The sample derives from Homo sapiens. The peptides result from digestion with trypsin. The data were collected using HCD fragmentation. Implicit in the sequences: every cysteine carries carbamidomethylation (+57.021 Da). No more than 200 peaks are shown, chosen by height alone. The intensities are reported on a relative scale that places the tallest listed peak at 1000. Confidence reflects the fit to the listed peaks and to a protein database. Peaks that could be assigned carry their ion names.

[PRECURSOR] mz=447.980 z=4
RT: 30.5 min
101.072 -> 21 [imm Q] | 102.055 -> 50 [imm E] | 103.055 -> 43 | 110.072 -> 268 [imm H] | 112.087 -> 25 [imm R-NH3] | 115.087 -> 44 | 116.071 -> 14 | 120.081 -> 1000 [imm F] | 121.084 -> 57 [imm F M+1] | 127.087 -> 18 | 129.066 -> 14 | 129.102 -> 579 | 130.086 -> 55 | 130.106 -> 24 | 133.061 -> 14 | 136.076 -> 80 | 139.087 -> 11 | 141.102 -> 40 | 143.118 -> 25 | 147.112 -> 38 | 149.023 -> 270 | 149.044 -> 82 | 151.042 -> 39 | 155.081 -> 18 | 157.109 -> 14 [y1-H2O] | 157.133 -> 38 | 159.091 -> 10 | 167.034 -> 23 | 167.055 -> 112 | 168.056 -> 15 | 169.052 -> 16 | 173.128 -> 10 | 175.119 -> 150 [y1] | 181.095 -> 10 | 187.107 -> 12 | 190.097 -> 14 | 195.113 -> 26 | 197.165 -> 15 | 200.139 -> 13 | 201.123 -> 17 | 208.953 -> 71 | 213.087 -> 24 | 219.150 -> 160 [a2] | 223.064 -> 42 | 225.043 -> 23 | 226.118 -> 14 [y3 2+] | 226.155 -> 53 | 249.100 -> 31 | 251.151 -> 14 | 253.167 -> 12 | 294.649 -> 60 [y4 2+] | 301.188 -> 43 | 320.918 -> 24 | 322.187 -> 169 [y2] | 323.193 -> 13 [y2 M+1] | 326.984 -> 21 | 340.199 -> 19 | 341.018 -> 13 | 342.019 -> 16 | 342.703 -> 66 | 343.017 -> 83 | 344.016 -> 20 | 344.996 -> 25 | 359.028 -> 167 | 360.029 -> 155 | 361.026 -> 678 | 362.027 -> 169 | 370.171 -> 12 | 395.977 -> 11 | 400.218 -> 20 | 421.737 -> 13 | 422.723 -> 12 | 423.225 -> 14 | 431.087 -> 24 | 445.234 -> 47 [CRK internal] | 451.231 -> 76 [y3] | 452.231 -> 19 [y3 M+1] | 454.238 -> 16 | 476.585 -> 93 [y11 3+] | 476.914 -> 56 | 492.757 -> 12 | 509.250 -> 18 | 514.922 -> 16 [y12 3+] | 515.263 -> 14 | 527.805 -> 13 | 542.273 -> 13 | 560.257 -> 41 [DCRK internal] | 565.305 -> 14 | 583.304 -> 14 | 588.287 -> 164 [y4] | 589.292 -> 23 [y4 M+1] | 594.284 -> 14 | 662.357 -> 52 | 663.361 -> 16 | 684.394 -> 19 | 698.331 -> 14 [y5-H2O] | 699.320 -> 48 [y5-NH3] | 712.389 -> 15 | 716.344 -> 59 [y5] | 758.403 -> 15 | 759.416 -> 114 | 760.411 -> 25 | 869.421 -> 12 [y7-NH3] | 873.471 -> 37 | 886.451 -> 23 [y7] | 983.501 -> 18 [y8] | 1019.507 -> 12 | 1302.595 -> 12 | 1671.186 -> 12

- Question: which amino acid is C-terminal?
  Arginine [R].

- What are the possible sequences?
  #1 FVDCRKPGLQHEFR, probability 99%

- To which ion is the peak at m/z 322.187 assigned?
  At m/z 322.187: y2, corresponding to the last 2 residues (FR), charge 1+.

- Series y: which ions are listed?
  y1, y2, y3, y4, y5, y7, y8, y11 and y12.

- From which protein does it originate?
  WD repeat-containing protein 81 (WDR81, Q562E7), residues 1766 to 1779.

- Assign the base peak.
  The annotation at m/z 120.081 is imm F, which stands for the immonium ion of phenylalanine.